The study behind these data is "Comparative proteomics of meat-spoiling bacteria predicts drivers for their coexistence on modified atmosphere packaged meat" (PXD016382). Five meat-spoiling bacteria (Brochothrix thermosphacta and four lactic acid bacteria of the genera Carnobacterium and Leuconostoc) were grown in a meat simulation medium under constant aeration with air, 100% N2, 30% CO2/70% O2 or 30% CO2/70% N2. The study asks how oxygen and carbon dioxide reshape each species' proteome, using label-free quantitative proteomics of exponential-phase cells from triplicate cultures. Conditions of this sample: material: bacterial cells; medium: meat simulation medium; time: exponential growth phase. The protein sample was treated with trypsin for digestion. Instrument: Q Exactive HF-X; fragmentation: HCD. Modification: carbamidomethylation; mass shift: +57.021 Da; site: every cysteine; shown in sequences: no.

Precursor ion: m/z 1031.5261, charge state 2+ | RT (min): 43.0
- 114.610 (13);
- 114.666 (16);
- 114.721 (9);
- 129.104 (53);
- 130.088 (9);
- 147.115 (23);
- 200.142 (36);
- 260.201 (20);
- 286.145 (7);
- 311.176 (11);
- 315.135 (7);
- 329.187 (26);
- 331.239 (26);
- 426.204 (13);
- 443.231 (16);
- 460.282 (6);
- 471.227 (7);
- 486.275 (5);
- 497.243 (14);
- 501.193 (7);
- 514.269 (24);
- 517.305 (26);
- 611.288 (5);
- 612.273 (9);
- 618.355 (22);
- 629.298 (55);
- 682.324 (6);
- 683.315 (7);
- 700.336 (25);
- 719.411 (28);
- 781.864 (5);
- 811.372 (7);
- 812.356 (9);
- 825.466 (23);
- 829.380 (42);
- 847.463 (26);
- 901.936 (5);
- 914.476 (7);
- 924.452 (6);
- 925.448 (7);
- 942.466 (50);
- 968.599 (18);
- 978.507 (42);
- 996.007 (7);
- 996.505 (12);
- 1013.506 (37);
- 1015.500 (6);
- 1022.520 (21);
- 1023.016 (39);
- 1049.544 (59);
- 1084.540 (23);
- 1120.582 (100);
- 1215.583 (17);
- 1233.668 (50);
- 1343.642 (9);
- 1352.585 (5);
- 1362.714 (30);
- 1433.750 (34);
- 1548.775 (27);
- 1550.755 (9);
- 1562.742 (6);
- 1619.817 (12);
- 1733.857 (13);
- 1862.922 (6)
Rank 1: AKENADAEIAAMQTTGEAIK (very strong)
Modifications: none
Molecular formula: C85H144N24O33S
Precursor error: +15.9 ppm
Bond coverage: 19 of 19
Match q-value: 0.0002
Organism: Brochothrix thermosphacta
Fragment ions: y1-H2O at 129.10; y1-NH3 at 130.09; y1 at 147.12; b2 at 200.14; y2 at 260.20; b3-H2O at 311.18; internal-ENA at 315.14; b3 at 329.19; y3 at 331.24; b4-NH3 at 426.20; b4 at 443.23; y4 at 460.28; a5 at 486.28; b5-NH3 at 497.24; b5 at 514.27; y5 at 517.31; b6-H2O at 611.29; b6-NH3 at 612.27; y6 at 618.36; b6 at 629.30; b7-H2O at 682.32; b7-NH3 at 683.32; b7 at 700.34; y7 at 719.41; b8-H2O at 811.37; b8-NH3 at 812.36; b8 at 829.38; y8 at 847.46; b18^2 at 901.94; a9 at 914.48; b9-H2O at 924.45; b9-H2O isotope at 925.45; b9 at 942.47; y9 at 978.51; y19^2 at 996.01; y19^2 isotope at 996.51; b10 at 1013.51; precursor-H2O^2 at 1022.52; precursor-NH3^2 at 1023.02; y10 at 1049.54; b11 at 1084.54; y11 at 1120.58; b12 at 1215.58; y12 at 1233.67; b13 at 1343.64; y13 at 1362.71; y14 at 1433.75; y15 at 1548.78; y16 at 1619.82; y17 at 1733.86; y18 at 1862.92